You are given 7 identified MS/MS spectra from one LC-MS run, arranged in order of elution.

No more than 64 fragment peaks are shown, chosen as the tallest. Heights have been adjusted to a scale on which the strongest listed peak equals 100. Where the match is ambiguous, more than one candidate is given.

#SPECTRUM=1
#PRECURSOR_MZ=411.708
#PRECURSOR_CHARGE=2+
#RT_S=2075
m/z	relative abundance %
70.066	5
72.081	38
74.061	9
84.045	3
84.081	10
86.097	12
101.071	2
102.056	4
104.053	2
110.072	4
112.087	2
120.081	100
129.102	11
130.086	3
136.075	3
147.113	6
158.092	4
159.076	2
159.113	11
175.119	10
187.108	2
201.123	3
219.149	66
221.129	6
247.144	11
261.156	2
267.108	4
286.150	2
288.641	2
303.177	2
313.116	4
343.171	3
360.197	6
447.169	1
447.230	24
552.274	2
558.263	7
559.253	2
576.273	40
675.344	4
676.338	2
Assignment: FVESGGAR (prob. 0.99)
Peaks accounted for: y1 +R = 175.119 | y3 +GA = 303.177 | y4 +G = 360.197 | y5 +S = 447.230 | y6 +E = 576.273 | y6++ = 288.641 | y7 +V = 675.344 | b2 +FV = 247.144 | y1-NH3 = 158.092 | y3-NH3 = 286.150 | y4-NH3 = 343.171 | y6-H2O = 558.263 | b6-H2O = 559.253 | a2 = 219.149 | immonium V = 72.081 | immonium E-H2O = 84.045 | immonium E = 102.056 | immonium R-NH3 = 112.087 | immonium F = 120.081

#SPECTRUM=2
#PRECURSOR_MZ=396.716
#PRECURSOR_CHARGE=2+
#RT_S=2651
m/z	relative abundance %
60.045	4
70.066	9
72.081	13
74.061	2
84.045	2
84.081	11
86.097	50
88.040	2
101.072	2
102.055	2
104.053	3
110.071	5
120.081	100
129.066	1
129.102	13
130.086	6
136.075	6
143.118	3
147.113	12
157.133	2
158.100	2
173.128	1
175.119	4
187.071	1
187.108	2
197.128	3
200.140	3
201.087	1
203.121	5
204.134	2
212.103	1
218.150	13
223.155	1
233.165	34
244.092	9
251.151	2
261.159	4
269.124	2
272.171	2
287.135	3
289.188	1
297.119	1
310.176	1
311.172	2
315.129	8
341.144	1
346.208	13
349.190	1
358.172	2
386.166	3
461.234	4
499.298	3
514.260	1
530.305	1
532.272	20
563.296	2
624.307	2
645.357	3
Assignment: FLADGAAK (prob. 0.99)
Peaks accounted for: y1 +K = 147.113 | y2 +A = 218.150 | y3 +A = 289.188 | y4 +G = 346.208 | y5 +D = 461.234 | y6 +A = 532.272 | y7 +L = 645.357 | b2 +FL = 261.159 | y1-H2O = 129.102 | y1-NH3 = 130.086 | y2-H2O = 200.140 | y6-H2O = 514.260 | a2 = 233.165 | internal-GA-CO = 101.072 | internal-GA = 129.066 | internal-AD = 187.071 | internal-ADG = 244.092 | internal-ADGA = 315.129 | immonium K-NH3 = 84.081 | immonium L/I = 86.097 | immonium D = 88.040 | immonium F = 120.081

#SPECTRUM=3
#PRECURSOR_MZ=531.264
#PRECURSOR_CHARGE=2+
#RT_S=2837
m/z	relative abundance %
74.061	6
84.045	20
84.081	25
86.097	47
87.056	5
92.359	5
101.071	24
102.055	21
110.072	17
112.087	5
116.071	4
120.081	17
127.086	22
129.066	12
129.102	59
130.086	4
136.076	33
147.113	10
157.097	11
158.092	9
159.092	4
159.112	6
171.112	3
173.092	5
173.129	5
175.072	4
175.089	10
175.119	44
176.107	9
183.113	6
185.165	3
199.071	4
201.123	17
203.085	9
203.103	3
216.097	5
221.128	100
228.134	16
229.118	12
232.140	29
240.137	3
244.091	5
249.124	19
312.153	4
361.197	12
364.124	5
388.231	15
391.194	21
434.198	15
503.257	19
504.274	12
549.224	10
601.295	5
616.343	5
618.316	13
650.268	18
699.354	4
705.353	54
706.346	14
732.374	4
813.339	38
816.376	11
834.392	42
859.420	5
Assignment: AGVESNLSER (prob. 0.99)
Peaks accounted for: y1 +R = 175.119 | y3 +SE = 391.194 | y4 +L = 504.274 | y5 +N = 618.316 | y6 +S = 705.353 | y7 +E = 834.392 | b2 +AG = 129.066 | b3 +V = 228.134 | y1-NH3 = 158.092 | y5-NH3 = 601.295 | y7-H2O = 816.376 | a2 = 101.071 | immonium E-H2O = 84.045 | immonium L/I = 86.097 | immonium N = 87.056 | immonium E = 102.055 | immonium R-NH3 = 112.087

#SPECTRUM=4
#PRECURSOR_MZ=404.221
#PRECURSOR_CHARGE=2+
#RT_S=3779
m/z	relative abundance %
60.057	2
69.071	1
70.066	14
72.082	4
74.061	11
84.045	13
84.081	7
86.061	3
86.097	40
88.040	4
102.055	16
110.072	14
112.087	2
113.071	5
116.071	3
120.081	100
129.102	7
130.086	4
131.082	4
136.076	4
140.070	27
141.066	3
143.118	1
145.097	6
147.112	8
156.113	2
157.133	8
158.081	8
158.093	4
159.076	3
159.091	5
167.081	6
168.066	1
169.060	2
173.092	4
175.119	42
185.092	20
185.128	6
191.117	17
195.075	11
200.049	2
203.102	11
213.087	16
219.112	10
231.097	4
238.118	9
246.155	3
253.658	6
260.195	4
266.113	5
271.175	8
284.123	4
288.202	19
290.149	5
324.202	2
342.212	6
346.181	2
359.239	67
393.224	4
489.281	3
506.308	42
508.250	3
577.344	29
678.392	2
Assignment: ETAFAIR (prob. 0.99)
Peaks accounted for: y1 +R = 175.119 | y2 +I = 288.202 | y3 +A = 359.239 | y4 +F = 506.308 | y4++ = 253.658 | y5 +A = 577.344 | y6 +T = 678.392 | b2 +ET = 231.097 | y1-NH3 = 158.093 | y2-NH3 = 271.175 | y3-NH3 = 342.212 | y4-NH3 = 489.281 | b2-H2O = 213.087 | b3-H2O = 284.123 | a1 = 102.055 | a2 = 203.102 | internal-TA-CO = 145.097 | internal-AI-CO = 157.133 | internal-TA = 173.092 | internal-AI = 185.128 | internal-AF-CO = 191.117 | internal-AF = 219.112 | internal-AFA = 290.149 | immonium T = 74.061 | immonium E-H2O = 84.045 | immonium L/I = 86.097 | immonium R-NH3 = 112.087 | immonium F = 120.081

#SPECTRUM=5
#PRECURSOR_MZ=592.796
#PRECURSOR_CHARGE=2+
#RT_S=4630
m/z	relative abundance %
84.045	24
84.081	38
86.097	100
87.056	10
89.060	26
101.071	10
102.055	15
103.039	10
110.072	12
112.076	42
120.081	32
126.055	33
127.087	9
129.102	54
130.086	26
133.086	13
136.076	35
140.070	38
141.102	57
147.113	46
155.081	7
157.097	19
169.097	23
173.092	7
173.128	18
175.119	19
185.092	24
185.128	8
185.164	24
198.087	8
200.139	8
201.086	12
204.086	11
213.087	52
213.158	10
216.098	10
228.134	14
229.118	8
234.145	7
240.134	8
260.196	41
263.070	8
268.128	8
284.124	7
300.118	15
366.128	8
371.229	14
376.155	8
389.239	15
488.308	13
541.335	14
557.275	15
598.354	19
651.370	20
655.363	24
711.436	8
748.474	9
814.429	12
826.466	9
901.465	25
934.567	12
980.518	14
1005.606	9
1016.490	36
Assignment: APDSYYVELK (prob. 0.99)
Peaks accounted for: y1 +K = 147.113 | y2 +L = 260.196 | y3 +E = 389.239 | y4 +V = 488.308 | y5 +Y = 651.370 | y6 +Y = 814.429 | y7 +S = 901.465 | y8 +D = 1016.490 | y9++ +P = 557.275 | b2 +AP = 169.097 | b3 +D = 284.124 | y1-H2O = 129.102 | y1-NH3 = 130.086 | y3-H2O = 371.229 | a2 = 141.102 | internal-PDS = 300.118 | internal-DSY = 366.128 | immonium E-H2O = 84.045 | immonium K-NH3 = 84.081 | immonium L/I = 86.097 | immonium E = 102.055 | immonium Y = 136.076

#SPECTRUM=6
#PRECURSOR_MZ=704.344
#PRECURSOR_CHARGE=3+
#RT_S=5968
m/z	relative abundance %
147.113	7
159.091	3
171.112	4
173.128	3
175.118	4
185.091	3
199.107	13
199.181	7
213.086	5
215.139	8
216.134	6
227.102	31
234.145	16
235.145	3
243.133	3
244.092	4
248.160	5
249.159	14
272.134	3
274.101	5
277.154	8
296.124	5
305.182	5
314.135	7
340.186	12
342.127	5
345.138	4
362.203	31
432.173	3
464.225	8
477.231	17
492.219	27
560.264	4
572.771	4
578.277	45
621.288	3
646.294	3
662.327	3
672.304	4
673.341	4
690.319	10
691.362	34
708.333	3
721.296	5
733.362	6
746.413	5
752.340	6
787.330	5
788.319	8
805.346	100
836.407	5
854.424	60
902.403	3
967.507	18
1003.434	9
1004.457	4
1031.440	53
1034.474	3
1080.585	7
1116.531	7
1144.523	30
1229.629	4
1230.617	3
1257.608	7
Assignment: RDGYPTDPELIYLTDGASK (prob. 0.90)
Peaks accounted for: y1 +K = 147.113 | y2 +S = 234.145 | y3 +A = 305.182 | y4 +G = 362.203 | y5 +D = 477.231 | y6 +T = 578.277 | y7 +L = 691.362 | y8 +Y = 854.424 | y9 +I = 967.507 | y10 +L = 1080.585 | b2 +RD = 272.134 | b4 +GY = 492.219 | b6 +PT = 690.319 | b7 +D = 805.346 | b8 +P = 902.403 | b9 +E = 1031.440 | b10 +L = 1144.523 | b10++ = 572.771 | b11 +I = 1257.608 | y2-H2O = 216.134 | y6-H2O = 560.264 | y8-H2O = 836.407 | b6-H2O = 672.304 | b7-H2O = 787.330 | b7-NH3 = 788.319 | a4 = 464.225 | a6 = 662.327 | a10 = 1116.531 | internal-PT-CO = 171.112 | internal-DP-CO = 185.091 | internal-PT = 199.107 | internal-DP = 213.086 | internal-LT = 215.139 | internal-PE = 227.102 | internal-EL = 243.133 | internal-DGA = 244.092 | internal-IY-CO = 249.159 | internal-TDG = 274.101 | internal-IY = 277.154 | internal-PTD-H2O = 296.124 | internal-PTD = 314.135 | internal-PEL = 340.186 | internal-DPE = 342.127 | internal-TDGA = 345.138 | y2 isotope = 235.145

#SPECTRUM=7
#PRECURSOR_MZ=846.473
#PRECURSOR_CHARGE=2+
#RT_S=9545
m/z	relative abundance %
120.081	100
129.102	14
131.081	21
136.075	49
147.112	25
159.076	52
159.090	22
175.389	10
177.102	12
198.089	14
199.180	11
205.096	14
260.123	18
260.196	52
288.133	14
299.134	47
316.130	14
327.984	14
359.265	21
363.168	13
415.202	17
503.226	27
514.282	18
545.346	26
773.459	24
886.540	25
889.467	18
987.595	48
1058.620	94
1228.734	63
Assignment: SATGFGIATLVEWVLK (prob. 0.99)
Peaks accounted for: y1 +K = 147.112 | y2 +L = 260.196 | y3 +V = 359.265 | y4 +W = 545.346 | y6 +VE = 773.459 | y7 +L = 886.540 | y8 +T = 987.595 | y9 +A = 1058.620 | y11 +GI = 1228.734 | b2 +SA = 159.076 | b3 +T = 260.123 | y1-H2O = 129.102 | b4-H2O = 299.134 | b6-H2O = 503.226 | a2 = 131.081 | internal-GF-CO = 177.102 | internal-GF = 205.096 | internal-EW-CO = 288.133 | internal-EW = 316.130 | internal-TGFG = 363.168 | immonium F = 120.081 | immonium W = 159.090

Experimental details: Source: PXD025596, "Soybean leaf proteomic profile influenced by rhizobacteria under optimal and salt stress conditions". Derived from Glycine max. Soybean seeds were inoculated with the rhizobacteria Rhizobium sp. SL42, Hydrogenophaga sp. SL48, or both, with or without Bradyrhizobium japonicum, and grown under optimal or 150 mM NaCl conditions. Leaf proteomes were compared between inoculated and control plants to study growth promotion and salt stress responses. Conditions of this sample: material: leaf; setting: growth chamber, vermiculite; time: 28 days after planting. The digesting enzyme was trypsin. Instrument = Q Exactive HF.